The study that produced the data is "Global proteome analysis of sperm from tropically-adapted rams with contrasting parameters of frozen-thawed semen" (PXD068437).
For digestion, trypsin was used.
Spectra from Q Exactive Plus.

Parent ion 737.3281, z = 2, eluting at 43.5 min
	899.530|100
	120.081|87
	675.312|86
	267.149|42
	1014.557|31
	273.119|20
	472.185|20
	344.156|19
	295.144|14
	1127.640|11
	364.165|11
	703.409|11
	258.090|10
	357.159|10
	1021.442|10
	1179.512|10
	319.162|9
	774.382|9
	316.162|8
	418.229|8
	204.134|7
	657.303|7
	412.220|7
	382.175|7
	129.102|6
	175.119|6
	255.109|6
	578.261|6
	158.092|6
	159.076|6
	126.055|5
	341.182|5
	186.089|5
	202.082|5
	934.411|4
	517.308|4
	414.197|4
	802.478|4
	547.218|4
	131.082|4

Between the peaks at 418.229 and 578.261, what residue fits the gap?
The two peaks differ by 160.032; this matches cysteine (C) with carbamidomethylation, residue mass 160.031.

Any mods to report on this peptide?
Yes. Modification(s): carbamidomethylation on C6 and carbamidomethylation on C9.

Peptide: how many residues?
The peptide has 13 residues.

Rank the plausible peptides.
FFSASC(+57.02)VPC(+57.02)VDGK [very strong, 99%]

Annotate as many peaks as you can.
ion	m/z
y2	204.134
y3	319.162
y4	418.229
y5	578.261
y6	675.312
y7	774.382
y8	934.411
y9	1021.442
y11	1179.512
b2	295.144
b3	382.175
y1-H2O	129.102
y6-H2O	657.303
b3-H2O	364.165
a2	267.149
internal-PC(+57.02)	258.090
internal-C(+57.02)VP	357.159
internal-PC(+57.02)VD	472.185
imm. F	120.081
Looks chimeric with: ASNALDPVSVQLTR (2+, m/z 735.90): b2 159.076, y1 175.119, b3 273.119, b4 344.156, y4 517.308, y6 703.409, y7 802.478, y8 899.530, y9 1014.557, y10 1127.640